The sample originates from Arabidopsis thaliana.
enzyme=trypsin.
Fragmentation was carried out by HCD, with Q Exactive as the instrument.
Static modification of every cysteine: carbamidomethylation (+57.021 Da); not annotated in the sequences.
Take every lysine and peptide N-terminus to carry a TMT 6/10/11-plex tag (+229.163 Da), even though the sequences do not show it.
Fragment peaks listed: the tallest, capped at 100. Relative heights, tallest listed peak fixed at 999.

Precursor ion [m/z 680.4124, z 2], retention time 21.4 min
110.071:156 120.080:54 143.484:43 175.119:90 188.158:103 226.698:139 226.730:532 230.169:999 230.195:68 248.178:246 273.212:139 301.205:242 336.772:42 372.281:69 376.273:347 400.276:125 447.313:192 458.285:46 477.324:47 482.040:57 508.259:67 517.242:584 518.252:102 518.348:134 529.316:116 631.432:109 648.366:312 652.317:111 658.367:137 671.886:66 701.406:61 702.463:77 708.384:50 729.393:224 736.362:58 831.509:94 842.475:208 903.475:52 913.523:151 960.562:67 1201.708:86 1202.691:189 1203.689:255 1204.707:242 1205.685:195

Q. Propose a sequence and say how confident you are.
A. AVEEALAAK
Estimated confidence: confident, 99%

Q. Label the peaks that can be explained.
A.
y1 376.273
y2 447.313
y3 518.348
y4 631.432
y5 702.463
y6 831.509
y7 960.562
b1 301.205
b2 400.276
b3 529.316
b4 658.367
b5 729.393
b6 842.475
b7 913.523
a1 273.212
a2 372.281
a5 701.406
whole tag 230.169